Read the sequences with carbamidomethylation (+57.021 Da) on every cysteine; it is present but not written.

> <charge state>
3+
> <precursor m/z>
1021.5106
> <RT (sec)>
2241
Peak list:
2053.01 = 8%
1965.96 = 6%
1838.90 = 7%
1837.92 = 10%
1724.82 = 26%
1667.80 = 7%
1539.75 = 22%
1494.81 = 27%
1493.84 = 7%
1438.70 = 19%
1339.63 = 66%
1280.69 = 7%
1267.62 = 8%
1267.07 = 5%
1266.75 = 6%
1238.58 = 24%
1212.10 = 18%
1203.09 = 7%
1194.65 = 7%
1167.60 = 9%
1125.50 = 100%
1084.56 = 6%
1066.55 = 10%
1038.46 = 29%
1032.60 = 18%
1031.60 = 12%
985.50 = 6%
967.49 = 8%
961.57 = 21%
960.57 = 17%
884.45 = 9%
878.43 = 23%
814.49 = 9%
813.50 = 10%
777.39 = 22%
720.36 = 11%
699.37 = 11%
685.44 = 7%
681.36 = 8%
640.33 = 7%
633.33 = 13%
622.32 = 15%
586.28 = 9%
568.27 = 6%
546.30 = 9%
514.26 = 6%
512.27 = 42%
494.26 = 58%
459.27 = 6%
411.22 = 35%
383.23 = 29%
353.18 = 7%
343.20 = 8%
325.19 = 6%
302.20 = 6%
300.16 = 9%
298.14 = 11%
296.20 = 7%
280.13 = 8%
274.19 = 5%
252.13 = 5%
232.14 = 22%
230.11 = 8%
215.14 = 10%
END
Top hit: [Gln->pyro-Glu]-QSVLTQPSSVSGALGQTVTISCTGSSSNIGR
Chance of being right: 99%
Also possible: none
Molecular formula: C125H212N38O49S
Monoisotopic mass: 3061.4986 Da
Share of listed intensity explained: 71%
From protein: Ig-like domain-containing protein (A0A452RJH1)
Precursor neutral mass: 3061.510 Da
Stretches of unproven order: Q1-V3, P7-V10, G12-A13, N28-I29, G30-R31
Ion assignments: LT internal at 215.14; TQ internal at 230.11; y2 at 232.14; b3-H2O at 280.13; b3 at 298.14; LTQ-H2O internal at 325.19; LTQ internal at 343.20; a4 at 383.23; b4 at 411.22; y4 at 459.27; b5-H2O at 494.26; b5 at 512.27; y5 at 546.30; b6-H2O at 622.32; y6 at 633.33; b6 at 640.33; y7 at 720.36; y8 at 777.39; y9 at 878.43; y10 at 1038.46; y11 at 1125.50; y25-H2O 2+ at 1203.09; y25 2+ at 1212.10; y12 at 1238.58; y26-NH3 2+ at 1267.62; y13 at 1339.63; y14 at 1438.70; y15 at 1539.75; y16 at 1667.80; y17 at 1724.82; y18 at 1837.92; y20 at 1965.96; y21 at 2053.01

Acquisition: Sample species: Ursus arctos arctos. Enzymatic digestion was performed using trypsin. Spectra were acquired by HCD fragmentation; the instrument was Q Exactive HF.